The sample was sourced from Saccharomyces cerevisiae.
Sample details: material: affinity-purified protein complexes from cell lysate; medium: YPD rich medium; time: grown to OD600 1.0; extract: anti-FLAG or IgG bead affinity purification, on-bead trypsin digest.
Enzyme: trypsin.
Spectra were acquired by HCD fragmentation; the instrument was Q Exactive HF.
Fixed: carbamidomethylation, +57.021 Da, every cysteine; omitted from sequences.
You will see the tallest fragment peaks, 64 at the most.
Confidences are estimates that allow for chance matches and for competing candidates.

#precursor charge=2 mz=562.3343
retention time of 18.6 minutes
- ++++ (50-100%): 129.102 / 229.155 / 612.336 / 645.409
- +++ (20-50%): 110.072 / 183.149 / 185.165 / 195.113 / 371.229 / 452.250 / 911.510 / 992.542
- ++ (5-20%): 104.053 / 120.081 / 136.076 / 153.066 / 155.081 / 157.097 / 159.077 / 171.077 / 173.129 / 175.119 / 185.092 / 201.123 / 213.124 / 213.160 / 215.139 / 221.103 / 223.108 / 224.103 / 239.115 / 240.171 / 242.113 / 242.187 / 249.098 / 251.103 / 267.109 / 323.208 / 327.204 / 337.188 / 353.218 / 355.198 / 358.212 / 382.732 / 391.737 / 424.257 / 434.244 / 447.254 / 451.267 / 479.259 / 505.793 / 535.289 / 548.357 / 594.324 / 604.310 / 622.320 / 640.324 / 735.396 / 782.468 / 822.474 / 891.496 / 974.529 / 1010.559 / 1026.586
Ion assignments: y1 +R at 175.119; y4 +FLI at 548.357; y5 +P at 645.409; y5(2+) at 323.208; y6 +H at 782.468; y6(2+) at 391.737; y7 +E at 911.510; y8(2+) +V at 505.793; b2 +LV at 213.160; b4 +EH at 479.259; y7-H2O(2+) at 447.254; a2 at 185.165; a4 at 451.267; internal PFL at 358.212; imm(H) at 110.072; imm(F) at 120.081
Rank 1: LVEHPFLIR (0.99)
Modifications: none
Elemental formula: C54H86N14O12
Precursor mass error: -0.8 ppm
Matched intensity: 34%
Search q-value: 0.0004
Protein's organism: Saccharomyces cerevisiae